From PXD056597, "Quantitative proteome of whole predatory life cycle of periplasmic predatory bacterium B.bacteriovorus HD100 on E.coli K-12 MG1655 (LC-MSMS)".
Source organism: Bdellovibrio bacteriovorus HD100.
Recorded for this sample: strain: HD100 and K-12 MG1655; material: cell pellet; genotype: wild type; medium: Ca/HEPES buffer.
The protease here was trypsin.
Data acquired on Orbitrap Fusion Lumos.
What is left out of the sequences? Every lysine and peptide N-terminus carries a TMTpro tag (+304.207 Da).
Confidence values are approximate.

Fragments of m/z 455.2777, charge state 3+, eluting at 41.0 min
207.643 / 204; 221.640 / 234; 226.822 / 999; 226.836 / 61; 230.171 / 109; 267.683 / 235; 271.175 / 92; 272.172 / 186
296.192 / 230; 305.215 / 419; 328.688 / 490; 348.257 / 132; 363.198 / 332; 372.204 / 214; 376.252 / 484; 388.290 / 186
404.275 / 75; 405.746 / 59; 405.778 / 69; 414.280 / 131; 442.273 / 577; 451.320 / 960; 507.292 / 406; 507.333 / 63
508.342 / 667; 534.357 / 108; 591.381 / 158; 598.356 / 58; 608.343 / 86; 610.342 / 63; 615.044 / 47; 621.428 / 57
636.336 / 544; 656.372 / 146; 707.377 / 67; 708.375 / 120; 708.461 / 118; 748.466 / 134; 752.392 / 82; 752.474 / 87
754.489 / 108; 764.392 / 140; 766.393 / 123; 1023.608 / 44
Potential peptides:
1. HVDSIGK, 50%
2. HVDSLGK, 50%
Measured neutral mass: 1362.811 Da
Peak annotations, taking the likeliest candidate: 451.320 y1+, 508.342 y2+, 621.428 y3+, 708.461 y4+, 442.273 b1+, 221.640 b1++, 271.175 b2++, 656.372 b3+, 328.688 b3++, 372.204 b4++, 363.198 b4-H2O++, 414.280 a1+, 305.215 intact tag